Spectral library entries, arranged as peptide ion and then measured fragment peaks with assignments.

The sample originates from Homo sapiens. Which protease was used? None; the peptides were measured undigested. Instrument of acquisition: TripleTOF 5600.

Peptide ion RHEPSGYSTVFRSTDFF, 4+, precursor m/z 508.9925
110.076 10
120.083 100 F immonium
166.083 28
197.123 6
205.108 6
217.094 12
249.137 10
259.190 6
271.150 18
294.171 6 b(2)
345.165 8
371.206 6
395.216 10 a(3)
406.182 9 b(3)-NH3
414.206 9
417.195 6
423.212 23 b(3)
443.183 6
455.249 7
460.223 8 y(7)++
483.326 6
484.281 5
485.311 6
503.231 6 b(4)-NH3
543.350 6
553.263 6
555.285 7
563.326 7
570.306 6
572.352 7
574.277 10 b(15)+++
607.289 19 b(5)
625.295 9
636.330 13
649.349 6
654.378 8
664.318 48 b(6)
706.357 19
710.403 6
799.370 12
805.384 6
807.397 12
811.913 6
825.409 9
827.381 6 b(7)
860.908 64 b(15)++
885.482 6
894.436 22
895.467 10
896.394 6 b(8)-H2O
914.413 7 b(8)
919.434 8 y(7)
953.526 9
987.461 8
1087.610 6
1195.513 6
1259.625 6
1295.545 6
1684.800 9
1702.784 15 b(15)-H2O
1872.733 5
2032.112 31
2165.294 5
2556.020 8
P(correct): 99%

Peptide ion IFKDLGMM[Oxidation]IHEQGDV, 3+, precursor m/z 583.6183
110.070 19 H immonium
110.078 16
118.087 47 y(1)
120.083 42 F immonium
129.102 100
132.080 12
233.114 23 y(2)
233.163 44 a(2)
253.091 16
261.155 14 b(2)
267.113 24
276.166 14
276.176 19
357.213 12 KDL internal
391.196 19 FKD internal
395.160 19
414.227 17
487.250 15 b(4)-NH3
497.194 12
504.271 15
504.283 27 b(4)
504.293 13
544.580 13
567.209 16
567.220 14
567.232 16
658.343 14
674.383 13 b(6)
686.318 29
692.345 16
758.853 30
758.861 12
758.867 38 b(13)++
758.884 27
805.429 24 b(7)
805.439 20
807.853 14 b(14)-NH3++
816.361 53
816.375 69
816.384 58 b(14)++
816.395 94
943.374 11
958.384 11
969.442 11
987.493 13
1015.387 12
1015.400 15
1015.405 33
1015.418 24
1015.435 18
1064.504 24
1128.482 12
1243.524 13
1243.534 19
1243.569 15
1299.637 11
1307.591 17
1459.610 19
1459.732 23 b(12)
1609.818 17
1631.820 32
1631.848 25
1757.838 16
2356.989 12
P(correct): 95%